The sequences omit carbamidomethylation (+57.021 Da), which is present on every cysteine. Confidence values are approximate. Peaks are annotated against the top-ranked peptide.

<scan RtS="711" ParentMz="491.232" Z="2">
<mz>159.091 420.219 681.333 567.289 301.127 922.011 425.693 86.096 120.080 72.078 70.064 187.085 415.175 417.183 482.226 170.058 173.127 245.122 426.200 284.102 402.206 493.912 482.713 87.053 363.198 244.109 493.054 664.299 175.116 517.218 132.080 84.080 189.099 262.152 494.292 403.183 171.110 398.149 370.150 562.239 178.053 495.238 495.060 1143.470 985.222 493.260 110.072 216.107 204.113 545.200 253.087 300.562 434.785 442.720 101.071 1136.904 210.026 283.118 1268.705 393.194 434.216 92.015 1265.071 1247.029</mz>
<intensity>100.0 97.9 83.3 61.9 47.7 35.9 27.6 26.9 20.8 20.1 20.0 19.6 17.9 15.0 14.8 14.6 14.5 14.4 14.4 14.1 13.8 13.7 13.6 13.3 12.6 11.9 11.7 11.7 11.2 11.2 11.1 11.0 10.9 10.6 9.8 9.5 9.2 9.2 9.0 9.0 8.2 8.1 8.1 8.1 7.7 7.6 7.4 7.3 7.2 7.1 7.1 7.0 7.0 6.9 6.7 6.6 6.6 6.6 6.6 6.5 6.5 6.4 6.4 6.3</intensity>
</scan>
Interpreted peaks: 159.091 imm. W, 420.219 y4+, 681.333 y6+, 567.289 y5+, 301.127 b3+, 425.693 y7-NH3++, 120.080 imm. F, 415.175 b4+, 482.226 parent-H2O++, 245.122 y2-NH3+, 402.206 y4-H2O+, 482.713 parent-NH3++, 363.198 y3+, 244.109 internal GW, 664.299 y6-NH3+, 175.116 y1+, 262.152 y2+, 398.149 b4-NH3+, 562.239 b5+, 283.118 b3-H2O+, 434.216 y7++
Call: GGWNFGTSR (0.99)
Formula: C43H60N14O13 | Theoretical neutral mass: 980.4464 Da | Share of listed intensity explained: 56% | Bonds covered: 7 of 8 | Precursor neutral mass: 980.449 Da

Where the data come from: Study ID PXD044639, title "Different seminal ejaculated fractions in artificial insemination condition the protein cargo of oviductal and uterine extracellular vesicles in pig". Sampled organism(s): Sus scrofa domesticus. The sample: strain: Large White x Landrace crossbred sows; time: day 6 after onset of estrus or insemination; method: Agilent 6550 Q-TOF, reversed-phase C18, positive ESI, auto MS/MS. Proteolysis: trypsin. MS/MS fragmentation: CID.